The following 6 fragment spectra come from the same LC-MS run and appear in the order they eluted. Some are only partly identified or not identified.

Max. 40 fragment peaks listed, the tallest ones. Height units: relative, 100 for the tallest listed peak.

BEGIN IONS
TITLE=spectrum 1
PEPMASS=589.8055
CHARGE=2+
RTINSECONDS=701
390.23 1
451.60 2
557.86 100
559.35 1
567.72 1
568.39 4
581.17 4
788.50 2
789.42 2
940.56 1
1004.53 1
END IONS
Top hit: (+229.16)-AQM(+15.99)PTTER
How sure: 0.60
Not ruled out: other (0.40)
Observed mass: 1177.596 Da
Peak assignments: b7 at 1004.53

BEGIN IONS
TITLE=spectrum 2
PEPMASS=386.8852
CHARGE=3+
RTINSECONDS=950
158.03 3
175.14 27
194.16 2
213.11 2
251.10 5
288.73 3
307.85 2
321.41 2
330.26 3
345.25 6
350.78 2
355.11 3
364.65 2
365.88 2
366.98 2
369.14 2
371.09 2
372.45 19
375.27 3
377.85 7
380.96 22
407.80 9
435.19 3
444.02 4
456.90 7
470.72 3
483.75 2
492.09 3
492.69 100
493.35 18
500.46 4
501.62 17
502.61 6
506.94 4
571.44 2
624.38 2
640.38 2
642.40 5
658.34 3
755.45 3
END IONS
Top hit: (+229.16)-DRGTLPDR
How sure: 0.99
Mods: a TMT 6/10/11-plex tag on the N-terminus | Error: -1.6 ppm | Matched intensity: 62% | Observed mass: 1157.634 Da
Peak assignments: y1 at 175.14 | b1 at 345.25 | y3-H2O at 369.14 | parent-H2O^3 at 380.96 | y7^2 at 407.80 | b7^2 at 492.69 | y4 at 500.46 | b2 at 501.62 | b2 M+1 at 502.61 | y6 at 658.34

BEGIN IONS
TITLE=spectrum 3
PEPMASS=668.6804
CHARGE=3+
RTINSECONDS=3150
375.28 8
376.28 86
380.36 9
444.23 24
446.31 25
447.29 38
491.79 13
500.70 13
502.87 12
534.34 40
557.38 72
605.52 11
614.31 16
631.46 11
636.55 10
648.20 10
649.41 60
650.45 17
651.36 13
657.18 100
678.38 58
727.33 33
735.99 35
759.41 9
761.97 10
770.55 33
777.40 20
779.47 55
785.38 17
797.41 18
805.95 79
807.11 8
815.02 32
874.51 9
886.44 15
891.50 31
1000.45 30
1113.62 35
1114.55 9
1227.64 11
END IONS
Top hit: (+229.16)-VDPEDTNLNQDSAK(+229.16)
How sure: 0.99
Mods: a TMT 6/10/11-plex tag on the N-terminus and a TMT 6/10/11-plex tag on K14 | Error: -1.0 ppm | Matched intensity: 81% | Observed mass: 2003.019 Da
Peak assignments: y1 at 376.28 | b2 at 444.23 | y6^2 at 446.31 | y2 at 447.29 | b7-H2O^2 at 491.79 | b7^2 at 500.70 | y7^2 at 502.87 | y3 at 534.34 | b8^2 at 557.38 | b9-H2O^2 at 605.52 | b9^2 at 614.31 | y4-H2O at 631.46 | y4 at 649.41 | y4 M+1 at 650.45 | b10^2 at 678.38 | b11^2 at 735.99 | y5-H2O at 759.41 | b12-H2O^2 at 770.55 | y5 at 777.40 | b12^2 at 779.47 | b5 at 785.38 | b13-H2O^2 at 805.95 | b13^2 at 815.02 | y6-NH3 at 874.51 | b6 at 886.44 | y6 at 891.50 | b7 at 1000.45 | b8 at 1113.62 | b8 M+1 at 1114.55 | b9 at 1227.64

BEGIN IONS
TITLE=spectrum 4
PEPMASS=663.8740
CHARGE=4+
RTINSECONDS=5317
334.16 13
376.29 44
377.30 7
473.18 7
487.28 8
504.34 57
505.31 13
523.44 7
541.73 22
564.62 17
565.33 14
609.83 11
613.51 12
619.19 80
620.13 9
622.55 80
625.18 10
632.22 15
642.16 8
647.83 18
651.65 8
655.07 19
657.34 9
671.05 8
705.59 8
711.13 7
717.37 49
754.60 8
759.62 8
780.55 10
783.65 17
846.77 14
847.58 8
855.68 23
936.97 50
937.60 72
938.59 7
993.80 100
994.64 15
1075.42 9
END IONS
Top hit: (+229.16)-AGWLDK(+229.16)NPPQGSYIYQK(+229.16)
How sure: 0.99
Mods: a TMT 6/10/11-plex tag on the N-terminus, a TMT 6/10/11-plex tag on K6 and a TMT 6/10/11-plex tag on K17 | Error: -0.4 ppm | Matched intensity: 56% | Observed mass: 2651.467 Da
Peak assignments: y3^2 at 334.16 | y1 at 376.29 | y1 M+1 at 377.30 | y2-NH3 at 487.28 | y2 at 504.34 | y2 M+1 at 505.31 | b6^2 at 565.33 | b7^2 at 622.55 | y9-H2O^2 at 647.83 | b4 at 657.34 | b8^2 at 671.05 | y10^2 at 705.59 | y4 at 780.55 | b10^2 at 783.65 | b12-H2O^2 at 846.77 | b12^2 at 855.68 | b13^2 at 936.97 | b14^2 at 993.80 | b15^2 at 1075.42

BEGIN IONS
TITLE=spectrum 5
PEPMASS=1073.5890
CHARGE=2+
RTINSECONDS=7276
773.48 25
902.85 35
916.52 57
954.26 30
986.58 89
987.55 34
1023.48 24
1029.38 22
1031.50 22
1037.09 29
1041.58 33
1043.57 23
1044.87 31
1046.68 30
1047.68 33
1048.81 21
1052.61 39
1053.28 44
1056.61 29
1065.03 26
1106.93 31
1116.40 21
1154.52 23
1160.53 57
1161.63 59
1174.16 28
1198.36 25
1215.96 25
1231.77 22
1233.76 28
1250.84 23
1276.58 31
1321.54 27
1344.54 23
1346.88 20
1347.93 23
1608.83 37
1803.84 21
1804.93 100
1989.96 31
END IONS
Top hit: (+229.16)-LPVGGFADLMGSNGPQK(+229.16)
How sure: 0.90
Mods: a TMT 6/10/11-plex tag on the N-terminus and a TMT 6/10/11-plex tag on K17 | Error: -1.1 ppm | Matched intensity: 28% | Observed mass: 2145.163 Da
Peak assignments: y16^2 at 902.85 | y7 at 916.52 | b8 at 986.58 | b8 M+1 at 987.55 | y8 at 1047.68 | y8 M+1 at 1048.81 | y9 at 1160.53 | y11 at 1346.88 | y16 at 1803.84

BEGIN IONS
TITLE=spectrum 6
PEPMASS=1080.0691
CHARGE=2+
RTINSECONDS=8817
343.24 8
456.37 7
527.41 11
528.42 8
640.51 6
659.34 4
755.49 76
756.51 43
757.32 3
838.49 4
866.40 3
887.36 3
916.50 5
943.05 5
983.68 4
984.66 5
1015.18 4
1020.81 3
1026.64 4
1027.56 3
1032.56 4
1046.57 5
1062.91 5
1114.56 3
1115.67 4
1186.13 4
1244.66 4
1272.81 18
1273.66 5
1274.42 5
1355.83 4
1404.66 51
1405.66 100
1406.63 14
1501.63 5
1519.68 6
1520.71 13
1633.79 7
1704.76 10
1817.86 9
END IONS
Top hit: (+229.16)-LLALDPMMEQEIEEIR
How sure: 0.99
Mods: a TMT 6/10/11-plex tag on the N-terminus | Error: +0.9 ppm | Matched intensity: 47% | Observed mass: 2158.124 Da
Peak assignments: b1 at 343.24 | b2 at 456.37 | b3 at 527.41 | b4 at 640.51 | y5 at 659.34 | b5 at 755.49 | b5 M+1 at 756.51 | y7 at 916.50 | b7 at 983.68 | b8 at 1114.56 | y11 at 1404.66 | y12-H2O at 1501.63 | y12 at 1519.68

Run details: Species: Homo sapiens. Sample conditions: fraction: 5. Proteins were subjected to digestion with trypsin. Instrument used: Orbitrap Fusion Lumos. Fragmentation used: CID. The fragment scans are low resolution (about ±0.5 m/z).